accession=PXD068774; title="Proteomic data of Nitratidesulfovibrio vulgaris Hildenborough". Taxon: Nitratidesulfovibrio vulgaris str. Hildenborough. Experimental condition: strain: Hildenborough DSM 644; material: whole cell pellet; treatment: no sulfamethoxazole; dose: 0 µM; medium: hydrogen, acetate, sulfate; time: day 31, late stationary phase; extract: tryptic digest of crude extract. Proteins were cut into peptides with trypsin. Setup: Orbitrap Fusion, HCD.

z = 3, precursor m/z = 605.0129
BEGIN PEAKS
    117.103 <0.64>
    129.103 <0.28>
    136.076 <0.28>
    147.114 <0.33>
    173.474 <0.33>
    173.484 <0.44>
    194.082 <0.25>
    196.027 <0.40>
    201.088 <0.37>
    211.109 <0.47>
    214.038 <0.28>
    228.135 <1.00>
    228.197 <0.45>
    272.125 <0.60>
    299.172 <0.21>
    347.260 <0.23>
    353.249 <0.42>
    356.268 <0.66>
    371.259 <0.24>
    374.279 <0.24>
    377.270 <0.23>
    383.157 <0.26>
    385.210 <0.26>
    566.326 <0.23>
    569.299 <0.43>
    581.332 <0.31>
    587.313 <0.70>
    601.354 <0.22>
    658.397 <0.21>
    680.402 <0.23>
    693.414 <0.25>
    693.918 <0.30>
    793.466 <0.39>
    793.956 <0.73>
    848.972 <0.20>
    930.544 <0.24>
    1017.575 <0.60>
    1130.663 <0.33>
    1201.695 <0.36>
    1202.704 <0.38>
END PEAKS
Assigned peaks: 147.114 is y1 +K, 581.332 is y5, 680.402 is y6 +V, 930.544 is y8 +HL, 1017.575 is y9 +S, 1130.663 is y10 +L, 1201.695 is y11 +A, 601.354 is y11++, 693.414 is y13++ +AL, 228.135 is b2 +VQ, 299.172 is b3 +A, 129.103 is y1-H2O, 848.972 is y16-NH3++, 211.109 is b2-NH3, 272.125 is internal-AEA, 385.210 is internal-AEAL, 136.076 is Imm-Y, 693.918 is y13++ isotope, 1202.704 is y11 isotope
Suggested sequence: VQAEALALSHLVTGYLK [0.99]
Calculated monoisotopic mass: 1812.0145 Da; Matched intensity: 46%; Source protein: UPF0597 protein DVU_0440 (DVU_0440, Q72EX8); Position in protein: 303-319; Observed mass: 1812.017 Da; Stretches of unproven order: V1-Q2, A5-L6, H10-L11, T13-L16